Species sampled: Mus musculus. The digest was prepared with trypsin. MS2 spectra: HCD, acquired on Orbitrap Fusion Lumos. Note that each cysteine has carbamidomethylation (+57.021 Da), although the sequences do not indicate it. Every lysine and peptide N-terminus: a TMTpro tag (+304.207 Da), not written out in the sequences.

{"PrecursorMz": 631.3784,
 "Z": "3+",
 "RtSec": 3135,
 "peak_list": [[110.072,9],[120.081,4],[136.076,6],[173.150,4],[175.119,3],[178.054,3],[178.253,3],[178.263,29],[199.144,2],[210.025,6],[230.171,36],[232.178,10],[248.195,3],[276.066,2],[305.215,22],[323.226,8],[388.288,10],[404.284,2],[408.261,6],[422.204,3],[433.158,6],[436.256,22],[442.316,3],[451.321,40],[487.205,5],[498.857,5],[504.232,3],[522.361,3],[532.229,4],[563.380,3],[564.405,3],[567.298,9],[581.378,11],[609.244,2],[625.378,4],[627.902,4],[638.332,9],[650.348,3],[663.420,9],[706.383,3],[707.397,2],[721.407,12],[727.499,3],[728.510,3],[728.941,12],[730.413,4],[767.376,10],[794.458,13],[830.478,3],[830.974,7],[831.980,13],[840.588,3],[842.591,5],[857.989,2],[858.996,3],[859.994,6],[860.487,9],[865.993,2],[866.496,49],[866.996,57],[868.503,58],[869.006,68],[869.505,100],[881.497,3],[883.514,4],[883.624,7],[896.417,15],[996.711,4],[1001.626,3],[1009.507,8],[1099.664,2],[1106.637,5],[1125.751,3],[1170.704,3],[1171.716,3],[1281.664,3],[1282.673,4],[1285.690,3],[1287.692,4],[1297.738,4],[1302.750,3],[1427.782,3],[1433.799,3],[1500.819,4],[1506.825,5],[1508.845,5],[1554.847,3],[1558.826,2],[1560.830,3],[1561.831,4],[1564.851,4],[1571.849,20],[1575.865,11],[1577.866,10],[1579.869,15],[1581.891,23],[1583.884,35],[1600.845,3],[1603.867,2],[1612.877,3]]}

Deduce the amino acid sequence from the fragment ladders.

A precursor at m/z 631.3784 with charge 3+ means a neutral mass of 1891.113 Da.

Start at 19.018 (water plus a proton) and follow the y series from the C-terminus:
y1 451.321: +432.303 = K(+304.21)
y2 883.624: +432.303 = K(+304.21)
y3 996.711: +113.087 = L/I
y4 1125.751: +129.040 = E
Taking the last y ion from MH+ leaves 766.37 = a stretch of undetermined residues

From the N-terminus, the b series, with one proton (1.007) as its origin:
b1 436.256: +435.249 = M with the terminal +304.21
b2 567.298: +131.042 = M
b3 638.332: +71.034 = A
b4 767.376: +129.044 = E
b5 896.417: +129.041 = E
b6 1009.507: +113.090 = L/I
From the final b ion to the full peptide (MH+, water subtracted): 864.60 = tentatively K(+304.21) + K(+304.21)

The peptide in the match is MMAEELKK, at 1891.109 Da by calculation. The steps do not tell L from I, so the letters chosen there are not shown by the ladders.

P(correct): 0.99
Fragment ions:
- 305.215: cleaved tag
- 408.261: a1
- 436.256: b1
- 442.316: y2 2+
- 451.321: y1
- 498.857: y3 2+
- 563.380: y4 2+
- 567.298: b2
- 625.378: p-H2O 3+
- 627.902: y5 2+
- 638.332: b3
- 663.420: y6 2+
- 721.407: b7 2+
- 728.941: y7 2+
- 767.376: b4
- 883.624: y2
- 896.417: b5
- 996.711: y3
- 1009.507: b6
- 1125.751: y4